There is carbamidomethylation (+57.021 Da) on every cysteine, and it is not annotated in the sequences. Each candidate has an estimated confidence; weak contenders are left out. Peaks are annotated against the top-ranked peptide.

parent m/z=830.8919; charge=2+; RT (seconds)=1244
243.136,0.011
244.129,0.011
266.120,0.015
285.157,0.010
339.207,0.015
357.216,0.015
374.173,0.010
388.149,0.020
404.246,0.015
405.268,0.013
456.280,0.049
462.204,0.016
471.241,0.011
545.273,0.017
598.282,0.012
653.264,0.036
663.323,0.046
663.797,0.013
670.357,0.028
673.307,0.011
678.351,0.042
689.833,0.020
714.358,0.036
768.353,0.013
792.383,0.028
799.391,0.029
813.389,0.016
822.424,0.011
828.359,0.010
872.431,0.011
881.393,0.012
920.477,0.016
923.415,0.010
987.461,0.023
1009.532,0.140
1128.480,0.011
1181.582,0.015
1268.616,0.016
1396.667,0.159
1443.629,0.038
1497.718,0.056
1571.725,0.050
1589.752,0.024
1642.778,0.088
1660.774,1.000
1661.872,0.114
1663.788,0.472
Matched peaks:
mz,ion
1660.774,precursor
1396.667,y14
1009.532,y9
1497.718,y15
1571.725,b15
663.323,y13^2+
1443.629,b14
799.391,y7
670.357,y6
689.833,y14-H2O^2+
462.204,b5-H2O
1268.616,y12
1181.582,y11
404.246,y4
1128.480,b11
Putative peptide: YTAGSGDPLEHESVKA
Estimated confidence: 0.99
Share of listed intensity explained: 58%
Taxon: Escherichia coli
Peptide ends: one end was not made by the enzyme
Residues the ladder does not order: G6-D7, P8-L9, S13-V14

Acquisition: Species listed for the study: Saccharomyces cerevisiae and Escherichia coli str. K-12 substr. W3110. Digest: trypsin. Run on Bruker Daltonics timsTOF series.